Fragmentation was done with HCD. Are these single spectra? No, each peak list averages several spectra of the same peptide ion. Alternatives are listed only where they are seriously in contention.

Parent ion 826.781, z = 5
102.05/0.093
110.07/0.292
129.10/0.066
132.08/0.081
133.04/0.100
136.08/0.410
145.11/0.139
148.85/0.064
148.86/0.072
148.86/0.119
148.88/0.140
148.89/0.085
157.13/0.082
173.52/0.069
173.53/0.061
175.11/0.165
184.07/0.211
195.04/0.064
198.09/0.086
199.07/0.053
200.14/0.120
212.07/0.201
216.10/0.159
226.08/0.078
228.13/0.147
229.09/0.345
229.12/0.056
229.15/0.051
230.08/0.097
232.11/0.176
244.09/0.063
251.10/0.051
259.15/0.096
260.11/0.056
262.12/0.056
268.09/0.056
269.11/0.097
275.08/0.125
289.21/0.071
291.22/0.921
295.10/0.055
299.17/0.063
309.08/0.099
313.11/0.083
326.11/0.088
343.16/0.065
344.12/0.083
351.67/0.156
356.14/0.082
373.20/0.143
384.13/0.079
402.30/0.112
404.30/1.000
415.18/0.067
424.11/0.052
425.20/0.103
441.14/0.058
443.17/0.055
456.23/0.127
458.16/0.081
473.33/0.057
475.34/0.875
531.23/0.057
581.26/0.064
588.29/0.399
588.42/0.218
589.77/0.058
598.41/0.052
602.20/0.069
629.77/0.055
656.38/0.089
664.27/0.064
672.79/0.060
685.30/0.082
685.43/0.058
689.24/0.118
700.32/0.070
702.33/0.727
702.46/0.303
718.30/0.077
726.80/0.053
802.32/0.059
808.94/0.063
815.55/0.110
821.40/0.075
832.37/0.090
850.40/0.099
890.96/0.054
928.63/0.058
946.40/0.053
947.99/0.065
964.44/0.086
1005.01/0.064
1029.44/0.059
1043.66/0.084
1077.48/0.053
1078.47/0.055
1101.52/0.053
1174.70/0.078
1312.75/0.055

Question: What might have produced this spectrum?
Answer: [iTRAQ4plex]-NNTNNFNNTNC[Carbamidomethyl]VNNNDNNNYSSMHMDLLNLALK[iTRAQ4plex]
Assignment confidence: confident, 99%

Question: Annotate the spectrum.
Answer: y2 at 404.30, y1 at 291.22, y3 at 475.34, b5 at 702.33, Y immonium at 136.08, b4 at 588.29, int(NN) at 229.09, y5 at 702.46, H immonium at 110.07, y4 at 588.42, int(C[Carbamidomethyl]V-28) at 232.11, int(NT) at 216.10, int(LN) at 228.13, b2 at 373.20, whole tag at 145.11, b3-18 at 456.23, int(NC[Carbamidomethyl]) at 275.08, int(LN-28) at 200.14, y6 at 815.55, C(cam) immonium at 133.04, int(MH) at 269.11, int(ND) at 230.08, b1 at 259.15, b6-17 at 832.37, y10^2 at 656.38, int(NT-18) at 198.09, y8 at 1043.66, int(NND) at 344.12, b5-17 at 685.30, int(SMH) at 356.14, int(NNND) at 458.16, int(HMD) at 384.13, y9 at 1174.70, int(NLA) at 299.17, y13^2 at 808.94, y5-17 at 685.43, y7 at 928.63, int(NF) at 262.12, int(DL) at 229.12, int(C[Carbamidomethyl]V) at 260.11, int(SSMH) at 443.17, b8 isotope at 1078.47, b7-17 at 946.40, b8 at 1077.48, int(YS) at 251.10

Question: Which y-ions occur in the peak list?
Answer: y1, y2, y3, y4, y5, y6, y7, y8, y9, y10 and y13.

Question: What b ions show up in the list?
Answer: b1, b2, b4, b5 and b8.

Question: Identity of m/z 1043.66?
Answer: Ion: y8. m/z: 1043.66. Corresponds to the last 8 residues (DLLNLALK), charge 1+.